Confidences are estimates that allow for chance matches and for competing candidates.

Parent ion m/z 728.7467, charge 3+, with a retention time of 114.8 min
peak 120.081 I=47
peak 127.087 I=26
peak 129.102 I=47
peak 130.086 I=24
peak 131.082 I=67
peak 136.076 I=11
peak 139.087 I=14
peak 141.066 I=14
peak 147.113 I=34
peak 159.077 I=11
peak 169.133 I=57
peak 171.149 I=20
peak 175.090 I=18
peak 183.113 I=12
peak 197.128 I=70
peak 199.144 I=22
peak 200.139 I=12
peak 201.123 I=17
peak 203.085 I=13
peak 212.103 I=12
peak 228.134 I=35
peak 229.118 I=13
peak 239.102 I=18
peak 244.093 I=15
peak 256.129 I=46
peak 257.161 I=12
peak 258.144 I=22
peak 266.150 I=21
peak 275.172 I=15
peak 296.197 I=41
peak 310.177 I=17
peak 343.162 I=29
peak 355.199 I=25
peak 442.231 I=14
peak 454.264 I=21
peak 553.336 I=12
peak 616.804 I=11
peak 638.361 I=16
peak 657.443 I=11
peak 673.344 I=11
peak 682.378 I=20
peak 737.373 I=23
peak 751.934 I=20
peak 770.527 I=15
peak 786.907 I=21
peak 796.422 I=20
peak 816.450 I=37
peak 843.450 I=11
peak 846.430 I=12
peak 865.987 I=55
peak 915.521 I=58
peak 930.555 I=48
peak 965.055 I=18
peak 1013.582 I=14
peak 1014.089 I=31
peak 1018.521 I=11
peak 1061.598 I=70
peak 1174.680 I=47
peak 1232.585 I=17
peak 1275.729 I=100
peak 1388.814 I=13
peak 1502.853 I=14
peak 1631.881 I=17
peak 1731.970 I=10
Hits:
  (cam)-TPVVVENITLMC(cam)LRILQK - 65%
Marked peaks: 129.102 = y1-H2O+, 130.086 = y1-NH3+, 131.082 = a1+, 147.113 = y1+, 159.077 = b1+, 169.133 = int. PV-CO, 171.149 = int. VV-CO, 197.128 = int. PV, 199.144 = int. VV, 201.123 = int. VE-CO, 228.134 = a2+, 229.118 = int. VE, 244.093 = int. EN, 256.129 = b2+, 257.161 = y2-H2O+, 258.144 = y2-NH3+, 275.172 = y2+, 296.197 = int. PVV, 343.162 = int. VEN, 355.199 = b3+, 442.231 = int. VVEN, 454.264 = b4+, 553.336 = b5+, 657.443 = y5+, 682.378 = b6+, 751.934 = y12++, 770.527 = y6+, 796.422 = b7+, 816.450 = y13++, 865.987 = y14++, 915.521 = y15++, 930.555 = y7+, 965.055 = y16++, 1013.582 = y17++, 1014.089 = y17++ iso1, 1061.598 = y8+, 1174.680 = y9+, 1275.729 = y10+, 1388.814 = y11+, 1502.853 = y12+

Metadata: enzyme=trypsin. Acquisition: HCD on Orbitrap Exploris 480.